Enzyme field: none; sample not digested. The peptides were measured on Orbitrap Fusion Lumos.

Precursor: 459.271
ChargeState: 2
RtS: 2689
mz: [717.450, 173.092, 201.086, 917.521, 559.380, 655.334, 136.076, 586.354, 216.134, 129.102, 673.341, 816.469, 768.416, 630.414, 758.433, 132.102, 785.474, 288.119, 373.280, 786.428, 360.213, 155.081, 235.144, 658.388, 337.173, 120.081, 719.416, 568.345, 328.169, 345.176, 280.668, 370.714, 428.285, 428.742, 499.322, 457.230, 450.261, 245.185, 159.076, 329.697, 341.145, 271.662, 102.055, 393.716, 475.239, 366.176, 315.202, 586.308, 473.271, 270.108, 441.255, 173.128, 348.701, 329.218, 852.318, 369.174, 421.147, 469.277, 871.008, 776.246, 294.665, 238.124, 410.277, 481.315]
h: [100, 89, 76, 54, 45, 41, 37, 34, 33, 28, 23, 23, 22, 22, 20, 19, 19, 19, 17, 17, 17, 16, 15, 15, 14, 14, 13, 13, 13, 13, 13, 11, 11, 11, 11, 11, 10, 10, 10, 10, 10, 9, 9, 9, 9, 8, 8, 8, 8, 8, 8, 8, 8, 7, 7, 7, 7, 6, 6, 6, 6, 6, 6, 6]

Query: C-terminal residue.
Leucine or isoleucine, L/I.

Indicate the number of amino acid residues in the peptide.
A total of 9 residues.

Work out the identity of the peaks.
102.055 is immonium E, 132.102 is y1, 159.076 is internal SA, 173.092 is a2, 201.086 is b2, 216.134 is internal SK, 245.185 is y2, 270.108 is b3-18, 288.119 is b3, 315.202 is internal VSK, 328.169 is b7-18^2, 329.218 is internal SKL, 337.173 is b7^2, 341.145 is b4-18, 345.176 is internal SAVS, 373.280 is y3, 393.716 is b8^2, 428.285 is internal VSKL, 450.261 is p-18^2, 559.380 is y5, 630.414 is y6, 655.334 is b7-18, 673.341 is b7, 717.450 is y7, 768.416 is b8-18, 786.428 is b8

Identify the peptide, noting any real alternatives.
- AESAVSKLL 0.99